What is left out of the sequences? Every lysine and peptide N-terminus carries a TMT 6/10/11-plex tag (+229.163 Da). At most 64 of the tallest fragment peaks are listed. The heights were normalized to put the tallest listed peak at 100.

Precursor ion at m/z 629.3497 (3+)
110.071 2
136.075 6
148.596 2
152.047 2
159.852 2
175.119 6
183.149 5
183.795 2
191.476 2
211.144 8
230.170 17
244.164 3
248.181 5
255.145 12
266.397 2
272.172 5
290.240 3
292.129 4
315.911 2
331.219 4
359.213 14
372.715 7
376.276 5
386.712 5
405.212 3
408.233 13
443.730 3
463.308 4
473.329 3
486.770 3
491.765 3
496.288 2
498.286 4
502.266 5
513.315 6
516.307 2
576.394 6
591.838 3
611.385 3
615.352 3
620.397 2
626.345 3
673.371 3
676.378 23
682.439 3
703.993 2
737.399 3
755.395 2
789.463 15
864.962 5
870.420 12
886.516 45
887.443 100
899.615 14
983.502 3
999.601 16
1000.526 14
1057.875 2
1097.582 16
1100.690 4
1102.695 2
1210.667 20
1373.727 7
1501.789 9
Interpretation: REQEDLPLYQLPR (0.99)
PTMs: only the fixed ones
Elemental formula: C81[13C]4H137N22[15N]O25
Theoretical neutral mass: 1885.0261 Da
Backbone bonds with an ion: 9 of 12
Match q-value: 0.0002
Order not shown by the fragments: R1-E4
Peak assignments: 136.08 is imm Y, 175.12 is y1, 183.15 is internal-LP-CO, 211.14 is internal-LP, 230.17 is tag ion, 255.15 is y2-NH3, 272.17 is y2, 292.13 is internal-YQ, 386.71 is b4^2+, 405.21 is internal-LYQ, 491.77 is b6-H2O^2+, 496.29 is y4-NH3, 498.29 is b2-NH3, 502.27 is internal-PLYQ, 513.32 is y4, 615.35 is internal-PLYQL, 626.35 is b3-NH3, 676.38 is y5, 755.40 is b4-NH3, 789.46 is y6, 870.42 is b5-NH3, 886.52 is y7, 887.44 is b5, 983.50 is b6-NH3, 999.60 is y8, 1000.53 is b6, 1097.58 is b7, 1210.67 is b8, 1373.73 is b9, 1501.79 is b10

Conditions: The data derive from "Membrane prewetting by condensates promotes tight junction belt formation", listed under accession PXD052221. Sample organism: Canis lupus familiaris. The sample: strain: MDCK-II. Peptides were generated by digestion with trypsin. What were the spectra measured on? Orbitrap Fusion Lumos.